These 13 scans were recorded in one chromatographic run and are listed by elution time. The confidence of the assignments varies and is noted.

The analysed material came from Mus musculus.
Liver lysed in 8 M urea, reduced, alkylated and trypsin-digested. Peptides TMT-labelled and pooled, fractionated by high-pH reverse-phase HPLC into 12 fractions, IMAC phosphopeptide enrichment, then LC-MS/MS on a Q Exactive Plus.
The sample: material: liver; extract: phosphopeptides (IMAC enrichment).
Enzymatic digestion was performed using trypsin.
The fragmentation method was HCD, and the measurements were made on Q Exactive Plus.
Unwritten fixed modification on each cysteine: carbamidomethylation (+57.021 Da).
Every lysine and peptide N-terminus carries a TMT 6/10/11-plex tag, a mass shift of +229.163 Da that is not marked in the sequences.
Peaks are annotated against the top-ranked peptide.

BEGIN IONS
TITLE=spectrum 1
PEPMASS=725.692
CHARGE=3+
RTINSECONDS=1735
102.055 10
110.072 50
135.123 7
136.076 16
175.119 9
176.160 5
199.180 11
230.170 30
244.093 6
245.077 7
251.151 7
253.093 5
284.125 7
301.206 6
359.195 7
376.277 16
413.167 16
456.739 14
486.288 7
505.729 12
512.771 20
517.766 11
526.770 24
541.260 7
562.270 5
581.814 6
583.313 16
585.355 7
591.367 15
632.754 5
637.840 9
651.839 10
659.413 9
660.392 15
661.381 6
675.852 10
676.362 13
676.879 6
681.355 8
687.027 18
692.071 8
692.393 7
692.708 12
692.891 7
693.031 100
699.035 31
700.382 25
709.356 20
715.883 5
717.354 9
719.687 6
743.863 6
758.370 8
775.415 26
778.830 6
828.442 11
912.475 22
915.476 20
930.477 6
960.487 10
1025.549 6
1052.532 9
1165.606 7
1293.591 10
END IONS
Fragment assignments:
  693.03 prec-98(3+)
  110.07 H immonium
  230.17 whole tag
  775.42 y5-98
  700.38 b5
  526.77 b8(2+)
  912.48 y6-98
  915.48 b7
  709.36 b11(2+)
  583.31 b9(2+)
  376.28 y1
  660.39 y4-98
  591.37 y3
  456.74 y6-98(2+)
  505.73 y6(2+)
  517.77 b8-18(2+)
  828.44 b6
  651.84 b10(2+)
  1052.53 b8
  758.37 y4
  486.29 b3
  585.36 b4
  251.15 int. HL
  244.09 int. DQ
  719.69 prec-18(3+)
  743.86 b12-98(2+)
  581.81 y8-98(2+)
  301.21 b1
  253.09 int. HD
  562.27 y7(2+)
Top candidate: ANAVDQSHLHDS[Phospho]SQK
Assignment confidence: very strong
PTMs: phosphorylation on S12
Protein: Phosphoinositide 3-kinase regulatory subunit 4 (Pik3r4, Q8VD65)

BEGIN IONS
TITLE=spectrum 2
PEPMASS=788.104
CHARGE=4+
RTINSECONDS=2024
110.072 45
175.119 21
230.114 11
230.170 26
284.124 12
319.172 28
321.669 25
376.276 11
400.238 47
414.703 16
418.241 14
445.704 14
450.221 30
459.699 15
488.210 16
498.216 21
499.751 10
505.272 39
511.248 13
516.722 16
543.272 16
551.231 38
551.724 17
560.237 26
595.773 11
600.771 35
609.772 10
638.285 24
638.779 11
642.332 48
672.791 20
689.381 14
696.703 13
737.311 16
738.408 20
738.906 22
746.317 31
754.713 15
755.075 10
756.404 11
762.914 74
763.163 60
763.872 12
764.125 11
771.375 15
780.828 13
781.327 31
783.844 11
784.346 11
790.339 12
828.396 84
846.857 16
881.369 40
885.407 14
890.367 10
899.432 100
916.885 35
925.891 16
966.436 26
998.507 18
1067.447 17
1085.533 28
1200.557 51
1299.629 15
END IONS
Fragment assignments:
  899.43 y9
  828.40 y8
  1200.56 y12
  642.33 y6
  400.24 b2-98
  110.07 H immonium
  881.37 b17-18(2+)
  505.27 y5
  551.23 b9-18(2+)
  916.89 b18-18(2+)
  600.77 b10-18(2+)
  781.33 b5
  746.32 b13(2+)
  450.22 y9(2+)
  319.17 y3
  1085.53 y11
  966.44 y21(2+)
  230.17 whole tag
  560.24 b9(2+)
  321.67 y6(2+)
  638.29 b11(2+)
  498.22 b2
  175.12 y1
  672.79 b12-18(2+)
  998.51 y10
  1067.45 b21-18(2+)
  846.86 b16(2+)
  737.31 b13-18(2+)
  543.27 y11(2+)
  516.72 b8(2+)
  414.70 y8(2+)
  488.21 b7(2+)
  925.89 b18(2+)
  771.38 y7
  459.70 b6(2+)
  1299.63 y13
  418.24 y4
  885.41 y19-18(2+)
  780.83 b14-18(2+)
  511.25 b9-98(2+)
  284.12 int. PAD
  783.84 prec-17(4+)
  499.75 y10(2+)
  609.77 b10(2+)
  890.37 b17(2+)
Top candidate: TS[Phospho]PADHGGSVGSESGGSAVDSVAGEHSVSGR
Assignment confidence: weak
Alternatives: T[Phospho]SPADHGGSVGSESGGSAVDSVAGEHSVSGR (weak)
Protein: E3 ubiquitin-protein ligase UBR4 (Ubr4, A2AN08)

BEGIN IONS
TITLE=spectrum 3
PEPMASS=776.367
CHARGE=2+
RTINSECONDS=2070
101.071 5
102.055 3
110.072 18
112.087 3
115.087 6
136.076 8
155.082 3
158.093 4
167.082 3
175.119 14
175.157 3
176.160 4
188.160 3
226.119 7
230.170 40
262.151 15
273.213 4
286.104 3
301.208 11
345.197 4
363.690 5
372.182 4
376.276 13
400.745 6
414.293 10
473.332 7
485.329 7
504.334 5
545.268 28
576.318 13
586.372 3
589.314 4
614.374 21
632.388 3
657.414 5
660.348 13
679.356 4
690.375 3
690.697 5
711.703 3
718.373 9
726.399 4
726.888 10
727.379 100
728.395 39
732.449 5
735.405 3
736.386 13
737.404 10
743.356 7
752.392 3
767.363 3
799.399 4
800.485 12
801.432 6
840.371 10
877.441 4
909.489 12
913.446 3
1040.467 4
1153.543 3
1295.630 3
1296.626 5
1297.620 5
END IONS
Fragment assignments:
  727.38 prec-98(2+)
  230.17 whole tag
  545.27 y5
  614.37 b4
  262.15 y2
  175.12 y1
  909.49 b7-98
  301.21 b1
  414.29 b2
  485.33 b3
  273.21 a1
  1040.47 y10-98
  158.09 y1-17
  155.08 int. PG
  767.36 prec-18(2+)
  1153.54 y11-98
  102.06 E immonium
  112.09 R-17 immonium
Top candidate: AIAEPES[Phospho]PGESR
Assignment confidence: very strong
PTMs: phosphorylation on S7
Protein: Tight junction protein ZO-3 (Tjp3, Q9QXY1)

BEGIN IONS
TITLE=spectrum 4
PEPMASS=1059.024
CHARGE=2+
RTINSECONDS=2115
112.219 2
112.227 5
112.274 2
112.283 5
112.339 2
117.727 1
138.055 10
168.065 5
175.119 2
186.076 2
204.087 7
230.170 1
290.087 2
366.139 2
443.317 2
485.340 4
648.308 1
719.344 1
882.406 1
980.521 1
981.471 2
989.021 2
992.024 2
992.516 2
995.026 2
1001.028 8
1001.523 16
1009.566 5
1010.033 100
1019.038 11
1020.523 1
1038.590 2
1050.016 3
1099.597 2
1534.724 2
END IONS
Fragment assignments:
  1010.03 prec-98(2+)
  485.34 b2
  1050.02 prec-18(2+)
  981.47 y11
  175.12 y1
  1534.72 y18-98
  1038.59 b9-98
  719.34 y9
  648.31 y8
  230.17 whole tag
  882.41 y10
Top candidate: VRPASSAAS[Phospho]VYAGAGGSGSR
Assignment confidence: very weak
Alternatives: VRPASS[Phospho]AASVYAGAGGSGSR (very weak); VRPAS[Phospho]SAASVYAGAGGSGSR (very weak)
Protein: Keratin, type I cytoskeletal 18 (Krt18, P05784)

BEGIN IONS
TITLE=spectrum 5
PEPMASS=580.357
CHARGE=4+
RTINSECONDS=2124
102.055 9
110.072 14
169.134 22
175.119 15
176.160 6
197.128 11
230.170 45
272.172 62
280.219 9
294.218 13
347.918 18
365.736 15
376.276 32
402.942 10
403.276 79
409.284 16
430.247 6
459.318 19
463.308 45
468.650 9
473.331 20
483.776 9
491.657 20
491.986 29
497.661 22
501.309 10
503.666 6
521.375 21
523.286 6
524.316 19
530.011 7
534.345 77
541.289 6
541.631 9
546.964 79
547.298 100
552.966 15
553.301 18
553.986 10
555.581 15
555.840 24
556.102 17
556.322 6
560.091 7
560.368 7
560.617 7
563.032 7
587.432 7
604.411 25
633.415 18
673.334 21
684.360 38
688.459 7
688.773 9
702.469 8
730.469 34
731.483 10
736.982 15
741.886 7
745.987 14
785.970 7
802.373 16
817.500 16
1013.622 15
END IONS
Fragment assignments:
  534.35 y3
  230.17 whole tag
  463.31 y2
  730.47 y5
  376.28 y1
  604.41 b5-98(2+)
  521.38 b3(2+)
  347.92 b3(3+)
  633.42 y4
  817.50 y6
  1013.62 y8
  365.74 y5(2+)
  745.99 b8-98(2+)
  294.22 b1(2+)
  501.31 b7(3+)
  702.47 b7-98(2+)
  785.97 b8-18(2+)
  587.43 b1
Top candidate: KPKPS[Phospho]PVSPVASK
Assignment confidence: very strong
PTMs: phosphorylation on S5
Protein: E3 ubiquitin-protein ligase RNF213 (Rnf213, E9Q555)

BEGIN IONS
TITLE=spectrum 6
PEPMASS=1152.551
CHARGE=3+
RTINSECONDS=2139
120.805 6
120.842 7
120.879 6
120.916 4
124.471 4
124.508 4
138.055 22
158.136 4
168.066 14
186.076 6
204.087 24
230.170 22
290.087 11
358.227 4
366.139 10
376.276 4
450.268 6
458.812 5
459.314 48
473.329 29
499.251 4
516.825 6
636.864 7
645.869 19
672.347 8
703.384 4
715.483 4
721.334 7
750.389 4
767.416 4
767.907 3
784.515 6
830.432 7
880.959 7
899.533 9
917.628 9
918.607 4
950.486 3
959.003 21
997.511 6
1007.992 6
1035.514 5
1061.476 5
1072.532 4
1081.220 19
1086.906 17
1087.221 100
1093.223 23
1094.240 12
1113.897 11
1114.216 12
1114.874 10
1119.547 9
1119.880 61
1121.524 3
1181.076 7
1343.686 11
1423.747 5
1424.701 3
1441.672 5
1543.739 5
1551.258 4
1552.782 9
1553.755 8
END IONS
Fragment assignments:
  1119.88 prec-98(3+)
  459.31 y4(2+)
  473.33 y2
  230.17 whole tag
  959.00 y14-98(2+)
  645.87 y7(2+)
  1343.69 b8-98
  917.63 y4
  899.53 b4-98
  672.35 b8-98(2+)
  880.96 y12-98(2+)
  721.33 b8(2+)
  1181.08 y18-98(2+)
  636.86 y7-18(2+)
  830.43 y11-98(2+)
  450.27 b4-98(2+)
  784.52 b3-98
  1007.99 y14(2+)
  516.83 y5(2+)
  997.51 b4
  1441.67 b8
  767.42 y9(2+)
  750.39 b10-98(2+)
  376.28 y1
  703.38 y8(2+)
  358.23 b1
  715.48 b2
  1121.52 y16-17(2+)
Top candidate: QKS[Phospho]DAEEDGVTGS[Phospho]QDEEDSKPK
Assignment confidence: strong
Alternatives: QKS[Phospho]DAEEDGVT[Phospho]GSQDEEDSKPK (very weak)
PTMs: phosphorylation on S3 and phosphorylation on S13
Protein: Calnexin (Canx, P35564)

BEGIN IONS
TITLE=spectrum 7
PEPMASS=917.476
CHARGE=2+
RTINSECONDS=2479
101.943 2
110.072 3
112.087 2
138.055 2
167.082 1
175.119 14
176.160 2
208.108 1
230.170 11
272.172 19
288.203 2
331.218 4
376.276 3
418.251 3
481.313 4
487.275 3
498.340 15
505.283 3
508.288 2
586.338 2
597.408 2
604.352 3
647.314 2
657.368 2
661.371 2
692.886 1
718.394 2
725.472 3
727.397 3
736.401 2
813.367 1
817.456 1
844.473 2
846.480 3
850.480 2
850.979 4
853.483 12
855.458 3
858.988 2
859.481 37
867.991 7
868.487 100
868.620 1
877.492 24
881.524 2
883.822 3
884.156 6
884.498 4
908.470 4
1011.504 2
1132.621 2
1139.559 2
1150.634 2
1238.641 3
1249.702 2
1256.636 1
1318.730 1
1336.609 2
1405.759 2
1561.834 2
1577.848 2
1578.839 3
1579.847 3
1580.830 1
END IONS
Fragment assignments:
  868.49 prec-98(2+)
  498.34 y4
  175.12 y1
  230.17 whole tag
  331.22 b1
  908.47 prec-18(2+)
  481.31 y4-17
  604.35 b4
  505.28 b3
  855.46 b7
  418.25 b2
  110.07 H immonium
  487.28 b3-18
  725.47 y6
  1238.64 b11-98
  1132.62 y11-98
  1011.50 b9-98
  597.41 y5
  586.34 b4-18
  718.39 b6
  661.37 b5
  112.09 R-17 immonium
  1405.76 y14-98
  1336.61 b11
  288.20 y2
  1139.56 b10-98
  881.52 y8-98
  1318.73 y13-98
Top candidate: TSSVGGHS[Phospho]SQVPLLR
Assignment confidence: weak
Alternatives: TSSVGGHSS[Phospho]QVPLLR (weak)
Protein: Lipolysis-stimulated lipoprotein receptor (Lsr, Q99KG5)

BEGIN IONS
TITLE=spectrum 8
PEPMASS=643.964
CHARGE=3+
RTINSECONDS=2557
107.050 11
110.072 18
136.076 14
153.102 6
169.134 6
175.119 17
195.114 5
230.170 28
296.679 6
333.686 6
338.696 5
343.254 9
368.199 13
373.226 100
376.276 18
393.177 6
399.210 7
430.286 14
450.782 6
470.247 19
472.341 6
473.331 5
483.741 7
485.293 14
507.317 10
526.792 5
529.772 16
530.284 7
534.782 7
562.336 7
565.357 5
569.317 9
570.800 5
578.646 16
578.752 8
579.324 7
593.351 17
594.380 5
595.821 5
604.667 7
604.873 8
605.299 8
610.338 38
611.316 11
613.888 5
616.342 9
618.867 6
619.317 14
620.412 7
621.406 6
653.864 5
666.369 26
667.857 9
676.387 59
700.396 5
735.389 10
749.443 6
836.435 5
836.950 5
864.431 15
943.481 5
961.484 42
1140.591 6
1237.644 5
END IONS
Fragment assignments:
  676.39 b4-98
  961.48 y9-98
  230.17 whole tag
  666.37 y6
  470.25 y4
  110.07 H immonium
  593.35 b3
  175.12 y1
  529.77 y10-98(2+)
  864.43 y8-98
  430.29 b2
  136.08 Y immonium
  368.20 y7-98(2+)
  735.39 y7-98
  343.25 b1
  569.32 y5
  399.21 y3
  333.69 y6(2+)
  565.36 a3
  195.11 int. PP
Top candidate: ISYT[Phospho]PPES[Phospho]PVASHR
Assignment confidence: very strong
PTMs: phosphorylation on T4 and phosphorylation on S8
Protein: Transcription factor ETV6 (Etv6, P97360)

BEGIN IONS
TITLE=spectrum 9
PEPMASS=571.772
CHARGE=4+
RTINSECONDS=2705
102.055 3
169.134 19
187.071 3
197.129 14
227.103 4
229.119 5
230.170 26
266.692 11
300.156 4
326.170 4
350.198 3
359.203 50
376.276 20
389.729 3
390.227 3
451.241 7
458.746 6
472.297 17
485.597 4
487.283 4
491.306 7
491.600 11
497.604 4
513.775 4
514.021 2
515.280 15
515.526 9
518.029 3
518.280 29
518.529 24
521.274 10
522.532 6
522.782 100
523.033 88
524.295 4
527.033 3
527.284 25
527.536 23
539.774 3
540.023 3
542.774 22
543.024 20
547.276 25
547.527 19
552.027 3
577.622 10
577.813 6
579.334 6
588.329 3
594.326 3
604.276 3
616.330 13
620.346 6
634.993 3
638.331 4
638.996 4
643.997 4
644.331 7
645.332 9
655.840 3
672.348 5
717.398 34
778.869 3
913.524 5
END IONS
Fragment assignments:
  230.17 whole tag
  547.28 prec-98(4+)
  376.28 y1
  547.53 prec-98(4+) 13C
  616.33 b3
  266.69 y2(2+)
  521.27 b7-98(2+)
  451.24 b5(2+)
  577.81 b8-98(2+)
  524.30 y7-98(2+)
  487.28 b2
  588.33 a3
  102.06 E immonium
  389.73 y4(2+)
Top candidate: AWEERAS[Phospho]LSS[Phospho]MDRK
Assignment confidence: weak
Alternatives: AWEERAS[Phospho]LS[Phospho]SMDRK (weak)
Protein: Transporter (Slc6a12, Q8VCS9)

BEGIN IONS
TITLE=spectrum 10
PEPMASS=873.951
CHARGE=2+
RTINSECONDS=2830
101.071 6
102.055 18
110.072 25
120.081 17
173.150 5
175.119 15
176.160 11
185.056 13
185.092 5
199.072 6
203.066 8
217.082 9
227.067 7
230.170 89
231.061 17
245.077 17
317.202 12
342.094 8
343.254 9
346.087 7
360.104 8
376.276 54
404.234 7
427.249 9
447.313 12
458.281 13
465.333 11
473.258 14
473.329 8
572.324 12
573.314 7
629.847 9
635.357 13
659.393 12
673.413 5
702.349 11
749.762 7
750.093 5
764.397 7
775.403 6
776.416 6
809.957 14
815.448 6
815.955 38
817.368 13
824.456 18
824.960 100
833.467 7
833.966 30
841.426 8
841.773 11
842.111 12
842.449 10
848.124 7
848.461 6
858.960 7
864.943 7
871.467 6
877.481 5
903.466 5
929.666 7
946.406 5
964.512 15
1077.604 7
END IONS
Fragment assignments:
  824.96 prec-98(2+)
  230.17 whole tag
  376.28 y1
  102.06 E immonium
  964.51 y7
  473.26 b3-98
  635.36 y4
  317.20 b1
  572.32 b4-98
  404.23 b2
  864.94 prec-18(2+)
  764.40 y5
  1077.60 y8
  877.48 y6
Top candidate: SSS[Phospho]VLSLEGSDK
Assignment confidence: strong
PTMs: phosphorylation on S3
Protein: Pleckstrin homology domain-containing family G member 3 (Plekhg3, Q4VAC9)

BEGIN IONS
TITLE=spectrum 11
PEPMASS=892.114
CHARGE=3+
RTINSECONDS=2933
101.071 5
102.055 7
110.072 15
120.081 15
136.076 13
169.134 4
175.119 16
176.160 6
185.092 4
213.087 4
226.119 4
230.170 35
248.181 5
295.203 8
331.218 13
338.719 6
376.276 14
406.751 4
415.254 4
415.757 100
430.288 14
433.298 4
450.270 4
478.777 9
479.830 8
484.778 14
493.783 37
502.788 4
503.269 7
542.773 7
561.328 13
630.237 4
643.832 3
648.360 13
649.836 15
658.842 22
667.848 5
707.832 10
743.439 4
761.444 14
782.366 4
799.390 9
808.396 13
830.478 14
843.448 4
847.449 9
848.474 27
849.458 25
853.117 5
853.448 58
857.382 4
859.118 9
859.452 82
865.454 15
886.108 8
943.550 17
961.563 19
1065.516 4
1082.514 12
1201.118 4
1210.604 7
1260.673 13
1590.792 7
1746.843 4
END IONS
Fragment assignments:
  415.76 y6(2+)
  859.45 prec-98(3+)
  493.78 y8-98(2+)
  230.17 whole tag
  848.47 b6
  658.84 y12-98(2+)
  961.56 b7
  943.55 b7-18
  175.12 y1
  761.44 b5
  430.29 b2
  331.22 b1
  648.36 b4
  561.33 b3
  808.40 y15-98(2+)
  1260.67 b10
  707.83 y12(2+)
  886.11 prec-18(3+)
  295.20 y3(2+)
  542.77 y8(2+)
  1590.79 b14
  338.72 y4(2+)
  1746.84 b16-98
  406.75 y6-18(2+)
  743.44 b5-18
  185.09 int. PS
  857.38 y15(2+)
  450.27 y7-98(2+)
Top candidate: TVMSLSLPSDGTGDSS[Phospho]PGSGKR
Assignment confidence: strong
PTMs: phosphorylation on S16
Protein: G protein-regulated inducer of neurite outgrowth 3 (Gprin3, Q8BWS5)

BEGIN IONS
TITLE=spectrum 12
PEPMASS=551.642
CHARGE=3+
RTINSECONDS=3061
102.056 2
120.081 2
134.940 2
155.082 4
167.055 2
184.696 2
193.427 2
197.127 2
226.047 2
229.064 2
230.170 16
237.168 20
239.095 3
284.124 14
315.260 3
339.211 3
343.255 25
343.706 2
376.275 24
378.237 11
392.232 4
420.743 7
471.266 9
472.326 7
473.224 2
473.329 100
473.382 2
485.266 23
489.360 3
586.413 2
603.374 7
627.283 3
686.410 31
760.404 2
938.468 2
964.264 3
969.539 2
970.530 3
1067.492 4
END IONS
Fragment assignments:
  473.33 y2
  686.41 b4-98
  343.26 b1
  376.28 y1
  237.17 y2(2+)
  230.17 whole tag
  284.12 int. PGE
  603.37 b3
  155.08 int. PG
  1067.49 b7
  315.26 a1
  938.47 b6
  586.41 y3
  102.06 E immonium
Top candidate: IPYT[Phospho]PGEIPK
Assignment confidence: very strong
PTMs: phosphorylation on T4
Protein: UDP-glucose 6-dehydrogenase (Ugdh, O70475)

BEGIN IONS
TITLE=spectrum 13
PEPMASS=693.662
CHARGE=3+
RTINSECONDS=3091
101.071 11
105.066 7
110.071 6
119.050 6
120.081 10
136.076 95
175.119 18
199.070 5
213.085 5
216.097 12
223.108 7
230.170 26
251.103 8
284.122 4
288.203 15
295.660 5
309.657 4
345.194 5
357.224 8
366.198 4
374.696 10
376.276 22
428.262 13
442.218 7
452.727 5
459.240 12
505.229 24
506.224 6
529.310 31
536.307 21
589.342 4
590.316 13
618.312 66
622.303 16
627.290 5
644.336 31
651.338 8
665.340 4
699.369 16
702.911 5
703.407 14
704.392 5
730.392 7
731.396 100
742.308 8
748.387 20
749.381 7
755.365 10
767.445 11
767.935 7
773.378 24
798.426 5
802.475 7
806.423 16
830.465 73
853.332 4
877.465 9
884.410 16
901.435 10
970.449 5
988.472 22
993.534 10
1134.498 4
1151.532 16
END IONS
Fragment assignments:
  731.40 b4
  136.08 Y immonium
  830.47 b5
  618.31 b3
  529.31 y5-98
  644.34 y6-98
  230.17 whole tag
  505.23 b2
  773.38 y7-98
  988.47 y9-98
  175.12 y1
  1151.53 y10-98
  288.20 y2
  590.32 a3
  428.26 y4-98
  216.10 int. SQ
  101.07 Q immonium
  901.44 y8-98
  993.53 b6
  742.31 y6
  251.10 int. YS
  357.22 y3-98
  223.11 int. YS-28
  802.48 a5
  345.19 b1
  627.29 y5
Top candidate: DCLLVYSQEDTAS[Phospho]LR
Assignment confidence: very strong
PTMs: phosphorylation on S13